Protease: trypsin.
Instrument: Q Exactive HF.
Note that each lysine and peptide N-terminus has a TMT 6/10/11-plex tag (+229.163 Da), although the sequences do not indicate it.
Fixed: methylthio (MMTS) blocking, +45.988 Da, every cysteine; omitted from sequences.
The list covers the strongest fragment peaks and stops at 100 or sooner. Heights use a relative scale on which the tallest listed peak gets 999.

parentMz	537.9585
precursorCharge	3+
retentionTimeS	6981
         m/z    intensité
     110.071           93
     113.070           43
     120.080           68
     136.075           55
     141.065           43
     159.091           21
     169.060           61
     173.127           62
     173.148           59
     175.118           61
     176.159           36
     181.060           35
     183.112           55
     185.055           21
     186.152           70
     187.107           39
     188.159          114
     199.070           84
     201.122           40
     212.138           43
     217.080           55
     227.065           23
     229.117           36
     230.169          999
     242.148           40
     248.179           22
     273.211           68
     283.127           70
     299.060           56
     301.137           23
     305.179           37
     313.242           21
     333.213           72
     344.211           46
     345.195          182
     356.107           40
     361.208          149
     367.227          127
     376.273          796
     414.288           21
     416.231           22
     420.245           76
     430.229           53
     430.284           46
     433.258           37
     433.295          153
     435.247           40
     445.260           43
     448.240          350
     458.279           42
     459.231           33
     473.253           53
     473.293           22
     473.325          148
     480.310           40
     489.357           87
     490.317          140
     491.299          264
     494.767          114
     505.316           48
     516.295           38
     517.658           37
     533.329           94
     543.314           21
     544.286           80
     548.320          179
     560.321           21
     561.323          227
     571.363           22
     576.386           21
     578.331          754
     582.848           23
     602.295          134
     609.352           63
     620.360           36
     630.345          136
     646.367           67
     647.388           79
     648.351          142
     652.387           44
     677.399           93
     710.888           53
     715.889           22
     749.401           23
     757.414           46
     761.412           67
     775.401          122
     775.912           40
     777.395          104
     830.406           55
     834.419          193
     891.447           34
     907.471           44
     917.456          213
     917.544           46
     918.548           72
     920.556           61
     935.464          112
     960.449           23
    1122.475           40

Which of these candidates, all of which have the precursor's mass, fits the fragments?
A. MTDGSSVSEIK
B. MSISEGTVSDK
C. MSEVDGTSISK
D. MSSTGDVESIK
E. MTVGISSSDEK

B, namely MSISEGTVSDK. How many b and y ions match? 3 for A, 11 for B, 4 for C, 5 for D and 4 for E.

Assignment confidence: 99%
What each peak is: 230.169: tag ion, 376.273: y1+, 578.331: y3+, 448.240: b2+, 491.299: y2+, 561.323: b3+, 917.456: b7-H2O+, 834.419: b6+, 361.208: b1+, 648.351: b4+, 630.345: b4-H2O+, 935.464: b7+, 777.395: b5+, 533.329: a3+, 677.399: y4+, 199.070: internal SE-H2O, 420.245: a2+, 333.213: a1+, 761.412: y5-NH3+, 173.127: internal SI-CO, 183.112: internal SI-H2O, 217.080: internal SE, 430.229: b2-H2O+, 907.471: a7+, 201.122: internal SI, 187.107: internal VS, 620.360: a4+, 749.401: a5+, 473.293: y2-H2O+, 560.321: y3-H2O+, 543.314: b3-H2O+